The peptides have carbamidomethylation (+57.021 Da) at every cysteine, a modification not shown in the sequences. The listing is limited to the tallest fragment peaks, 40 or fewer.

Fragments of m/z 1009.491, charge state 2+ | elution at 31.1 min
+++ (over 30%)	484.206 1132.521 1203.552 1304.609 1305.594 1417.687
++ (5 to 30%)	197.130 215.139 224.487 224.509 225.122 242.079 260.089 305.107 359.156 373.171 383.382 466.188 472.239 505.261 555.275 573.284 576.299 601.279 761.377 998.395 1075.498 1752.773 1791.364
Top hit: ELGSDVLTAGGEQGQAGTAEK
Chance of being right: 90%
Other candidates: none close
Modified residues: none | Formula: C82H136N24O35 | Monoisotopic mass: 2016.9600 Da | Backbone bonds with an ion: 8 of 20 | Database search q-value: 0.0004 | From protein: Uncharacterized protein (SMACR_01870, A0A8S8ZYP9) | Protein positions: 67-87
Marked peaks: 215.139 a2; 225.122 b2-H2O; 260.089 GSD internal; 359.156 GSDV internal; 373.171 LGSD internal; 484.206 b5-H2O; 505.261 y5; 573.284 a6; 576.299 y6; 601.279 b6; 761.377 y8; 1075.498 y11; 1132.521 y12; 1203.552 y13; 1304.609 y14; 1417.687 y15

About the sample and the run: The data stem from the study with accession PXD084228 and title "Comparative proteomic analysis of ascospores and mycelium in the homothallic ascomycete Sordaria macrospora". The analysed material came from Sordaria macrospora. Recorded for this sample: genotype: wild type; medium: SWG medium. The digest was prepared with trypsin. Instrument = Q Exactive HF; fragmentation = HCD.